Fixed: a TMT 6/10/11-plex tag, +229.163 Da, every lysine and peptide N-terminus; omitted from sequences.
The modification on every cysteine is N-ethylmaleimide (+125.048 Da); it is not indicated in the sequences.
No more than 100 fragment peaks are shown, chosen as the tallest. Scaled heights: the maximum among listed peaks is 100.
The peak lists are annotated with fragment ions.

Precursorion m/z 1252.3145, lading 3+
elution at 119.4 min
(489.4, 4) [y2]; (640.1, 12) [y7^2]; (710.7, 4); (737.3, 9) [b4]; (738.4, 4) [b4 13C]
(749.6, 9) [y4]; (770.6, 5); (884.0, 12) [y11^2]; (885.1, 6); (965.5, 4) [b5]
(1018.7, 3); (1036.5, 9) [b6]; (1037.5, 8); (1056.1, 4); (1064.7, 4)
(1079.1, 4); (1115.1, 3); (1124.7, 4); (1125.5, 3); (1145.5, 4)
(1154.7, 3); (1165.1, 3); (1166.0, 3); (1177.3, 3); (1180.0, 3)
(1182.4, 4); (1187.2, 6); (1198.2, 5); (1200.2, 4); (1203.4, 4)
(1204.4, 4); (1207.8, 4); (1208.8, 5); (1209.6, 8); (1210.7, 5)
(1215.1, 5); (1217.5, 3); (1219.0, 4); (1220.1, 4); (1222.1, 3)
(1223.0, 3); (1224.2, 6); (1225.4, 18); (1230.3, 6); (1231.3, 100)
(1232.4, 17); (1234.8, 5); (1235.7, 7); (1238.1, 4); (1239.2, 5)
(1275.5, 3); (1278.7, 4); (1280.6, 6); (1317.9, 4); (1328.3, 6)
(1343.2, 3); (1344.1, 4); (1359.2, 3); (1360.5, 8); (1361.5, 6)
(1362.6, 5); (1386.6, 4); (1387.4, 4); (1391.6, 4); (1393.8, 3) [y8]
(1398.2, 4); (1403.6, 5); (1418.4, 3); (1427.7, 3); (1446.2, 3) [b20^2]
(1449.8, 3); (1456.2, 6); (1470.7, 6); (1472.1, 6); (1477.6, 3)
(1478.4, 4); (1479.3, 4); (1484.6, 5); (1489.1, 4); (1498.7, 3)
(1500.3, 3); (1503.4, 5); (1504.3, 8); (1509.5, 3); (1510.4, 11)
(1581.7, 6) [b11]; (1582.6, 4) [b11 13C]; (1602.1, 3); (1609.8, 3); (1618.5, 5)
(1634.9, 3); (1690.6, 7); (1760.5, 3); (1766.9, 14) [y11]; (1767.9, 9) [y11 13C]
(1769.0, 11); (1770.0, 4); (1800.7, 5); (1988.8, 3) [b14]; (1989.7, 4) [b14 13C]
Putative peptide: YQTDCAPNNGYFM[Oxidation]IPLYDKGDFILK (near certain)
PTMs: oxidation on M13; Precursor error: +4.9 ppm; Matched intensity: 18%; Backbone bonds with an ion: 10 of 24; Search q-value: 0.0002; From protein: BOS complex subunit NOMO1 (Nomo1, Q6GQT9); Organism: Mus musculus; Stretches of unproven order: Y1-D4, P7-Y11, F12-I14, P15-Y17, K19-G20, F22-I23, L24-K25

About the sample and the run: Sample from Mus musculus. Proteins were subjected to digestion with trypsin. The spectra come from LTQ Orbitrap Velos, and fragmentation was by CID. Fragment masses are of low resolution, good to about 0.5 m/z.